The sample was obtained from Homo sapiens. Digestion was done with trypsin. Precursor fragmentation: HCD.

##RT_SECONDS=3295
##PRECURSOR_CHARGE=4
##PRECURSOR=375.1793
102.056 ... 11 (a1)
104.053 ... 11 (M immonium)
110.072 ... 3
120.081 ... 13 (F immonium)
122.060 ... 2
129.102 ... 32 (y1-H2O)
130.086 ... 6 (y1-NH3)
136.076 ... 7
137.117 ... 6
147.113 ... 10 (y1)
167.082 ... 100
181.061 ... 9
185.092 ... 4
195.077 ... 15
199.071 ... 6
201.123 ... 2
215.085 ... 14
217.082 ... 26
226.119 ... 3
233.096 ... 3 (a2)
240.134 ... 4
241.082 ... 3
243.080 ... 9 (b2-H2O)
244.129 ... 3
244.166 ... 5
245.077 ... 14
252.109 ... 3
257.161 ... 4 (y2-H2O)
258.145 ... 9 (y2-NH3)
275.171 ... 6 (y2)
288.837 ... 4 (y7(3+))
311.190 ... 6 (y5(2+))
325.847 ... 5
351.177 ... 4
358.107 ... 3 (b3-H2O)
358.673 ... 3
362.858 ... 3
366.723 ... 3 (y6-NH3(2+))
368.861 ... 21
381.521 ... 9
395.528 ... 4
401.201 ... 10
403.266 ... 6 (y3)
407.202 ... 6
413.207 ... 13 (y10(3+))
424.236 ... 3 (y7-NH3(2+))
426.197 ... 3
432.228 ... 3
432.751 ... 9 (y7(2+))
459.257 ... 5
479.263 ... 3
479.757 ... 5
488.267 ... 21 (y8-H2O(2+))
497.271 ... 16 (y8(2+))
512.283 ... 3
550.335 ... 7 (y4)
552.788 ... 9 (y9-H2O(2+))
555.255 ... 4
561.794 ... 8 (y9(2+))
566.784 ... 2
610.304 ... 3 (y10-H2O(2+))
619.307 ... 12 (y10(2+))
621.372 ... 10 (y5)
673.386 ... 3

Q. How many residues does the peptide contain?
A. Length: 12 residues.

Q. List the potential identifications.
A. EMDEEDKAFKQK 0.99

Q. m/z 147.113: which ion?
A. m/z 147.113 represents y1, namely the last residue (K), charge 1+.

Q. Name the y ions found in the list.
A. y1, y2, y3, y4, y5, y7, y8, y9 and y10.